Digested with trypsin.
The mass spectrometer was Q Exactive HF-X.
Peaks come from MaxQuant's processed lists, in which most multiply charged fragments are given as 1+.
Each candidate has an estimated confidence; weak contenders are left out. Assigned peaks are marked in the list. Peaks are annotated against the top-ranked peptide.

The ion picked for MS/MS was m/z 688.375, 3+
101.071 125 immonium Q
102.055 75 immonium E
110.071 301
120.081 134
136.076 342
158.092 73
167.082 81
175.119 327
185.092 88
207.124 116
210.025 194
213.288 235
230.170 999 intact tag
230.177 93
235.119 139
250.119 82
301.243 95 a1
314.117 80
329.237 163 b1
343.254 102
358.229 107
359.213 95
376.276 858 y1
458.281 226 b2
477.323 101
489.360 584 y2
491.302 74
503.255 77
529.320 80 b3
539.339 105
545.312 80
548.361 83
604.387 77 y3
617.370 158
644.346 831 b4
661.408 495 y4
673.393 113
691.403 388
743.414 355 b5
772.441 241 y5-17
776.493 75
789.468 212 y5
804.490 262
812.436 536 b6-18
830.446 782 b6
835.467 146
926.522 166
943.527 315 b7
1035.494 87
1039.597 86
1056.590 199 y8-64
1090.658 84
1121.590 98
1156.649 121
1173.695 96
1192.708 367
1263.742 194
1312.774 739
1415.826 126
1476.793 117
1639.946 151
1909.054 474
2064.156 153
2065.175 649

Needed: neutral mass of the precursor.
The m/z less the proton mass (1.00728), all multiplied by 3, is 2062.103 Da.

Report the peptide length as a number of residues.
It contains 15 residues.

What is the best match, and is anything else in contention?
{"[+229.1629]-VEADVSLPSM[+15.9949]QGDLK[+229.1629]": 0.99}

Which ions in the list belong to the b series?
b1, b2, b3, b4, b5, b6 and b7.

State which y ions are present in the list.
y1, y2, y3, y4 and y5.